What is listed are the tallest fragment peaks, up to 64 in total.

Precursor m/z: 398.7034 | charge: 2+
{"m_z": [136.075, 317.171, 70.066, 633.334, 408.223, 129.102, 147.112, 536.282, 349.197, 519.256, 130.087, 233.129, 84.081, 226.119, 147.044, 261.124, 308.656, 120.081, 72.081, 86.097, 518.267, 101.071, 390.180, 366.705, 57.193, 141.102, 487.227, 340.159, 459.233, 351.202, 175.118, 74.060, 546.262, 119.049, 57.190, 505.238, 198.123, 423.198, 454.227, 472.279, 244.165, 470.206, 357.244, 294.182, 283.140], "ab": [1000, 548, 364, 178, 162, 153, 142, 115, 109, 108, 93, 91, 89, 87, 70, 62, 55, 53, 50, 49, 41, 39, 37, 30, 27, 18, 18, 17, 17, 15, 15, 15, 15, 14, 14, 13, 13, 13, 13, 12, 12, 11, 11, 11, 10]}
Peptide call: YPQGGFK (99%)
Modifications: none
Monoisotopic mass: 795.3915 Da
Error: +0.9 ppm
Bonds covered: 6 of 6
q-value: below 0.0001
From protein: Uncharacterized protein (A0A7M7PXX6)
Residues: 252-258
Annotated peaks: 70.066 = P immonium | 84.081 = K-NH3 immonium | 101.071 = Q immonium | 120.081 = F immonium | 129.102 = y1-H2O | 130.087 = y1-NH3 | 136.075 = Y immonium | 147.112 = y1 | 198.123 = PQ-CO internal | 226.119 = PQ internal | 233.129 = a2 | 261.124 = b2 | 283.140 = PQG internal | 294.182 = y2 | 308.656 = y6-NH3++ | 317.171 = y6++ | 340.159 = PQGG internal | 351.202 = y3 | 408.223 = y4 | 487.227 = PQGGF internal | 519.256 = y5-NH3 | 536.282 = y5 | 633.334 = y6

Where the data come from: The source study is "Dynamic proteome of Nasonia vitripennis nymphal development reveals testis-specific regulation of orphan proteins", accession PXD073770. Organism of origin: Nasonia vitripennis. Enzyme used for proteolysis: trypsin. Note that the instrument was Q Exactive HF.